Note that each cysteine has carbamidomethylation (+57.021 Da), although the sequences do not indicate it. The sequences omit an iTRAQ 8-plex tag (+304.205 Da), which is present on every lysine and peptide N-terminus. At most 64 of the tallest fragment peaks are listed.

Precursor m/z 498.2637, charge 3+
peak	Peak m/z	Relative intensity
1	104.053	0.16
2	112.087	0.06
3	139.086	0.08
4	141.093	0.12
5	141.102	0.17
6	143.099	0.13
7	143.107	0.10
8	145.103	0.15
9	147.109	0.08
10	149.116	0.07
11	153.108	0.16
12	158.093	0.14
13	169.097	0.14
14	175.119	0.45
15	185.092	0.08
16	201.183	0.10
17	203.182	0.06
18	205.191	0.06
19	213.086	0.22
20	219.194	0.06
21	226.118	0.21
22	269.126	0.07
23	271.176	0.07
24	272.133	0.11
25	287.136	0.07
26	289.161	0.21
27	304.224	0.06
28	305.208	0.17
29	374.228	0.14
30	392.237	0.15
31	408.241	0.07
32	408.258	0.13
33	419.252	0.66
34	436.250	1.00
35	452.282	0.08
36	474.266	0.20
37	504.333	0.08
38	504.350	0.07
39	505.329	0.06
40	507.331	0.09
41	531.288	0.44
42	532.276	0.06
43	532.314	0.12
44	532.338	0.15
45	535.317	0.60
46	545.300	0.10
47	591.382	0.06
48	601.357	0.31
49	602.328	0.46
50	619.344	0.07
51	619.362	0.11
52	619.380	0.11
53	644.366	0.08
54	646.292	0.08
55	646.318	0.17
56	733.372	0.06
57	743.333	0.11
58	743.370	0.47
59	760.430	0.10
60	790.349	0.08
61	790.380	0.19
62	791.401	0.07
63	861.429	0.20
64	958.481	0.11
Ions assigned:
- imm M, 104.053
- imm R-NH3, 112.087
- y1-NH3, 158.093
- y1, 175.119
- PAG internal, 226.118
- y2-NH3, 287.136
- a1, 408.258
- b1, 436.250
- y4, 474.266
- a2, 507.331
- b2, 535.317
- y5, 545.300
- y6, 602.328
- y7, 733.372
- b5, 760.430
- y8, 790.380
- y9, 861.429
- y10, 958.481
Match: MVPAGMGAGLER
Assignment confidence: 0.99
Chemical formula: C56[13C]7H109N18[15N]O18S2 | Intensity explained: 41% | Source protein: RRM domain-containing protein (HNRNPM, A0ABI7ZIK1) | Protein positions: 583-594 | Organism: Felis catus | Measured neutral mass: 1491.769 Da | Residues the ladder does not order: G9-E11

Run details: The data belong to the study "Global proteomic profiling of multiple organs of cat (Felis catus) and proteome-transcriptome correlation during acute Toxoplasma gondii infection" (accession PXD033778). The sample analysed here came from Felis catus. Sample details: time: 7 days post-infection. Cleavage enzyme: trypsin. Instrument of acquisition: TripleTOF 5600.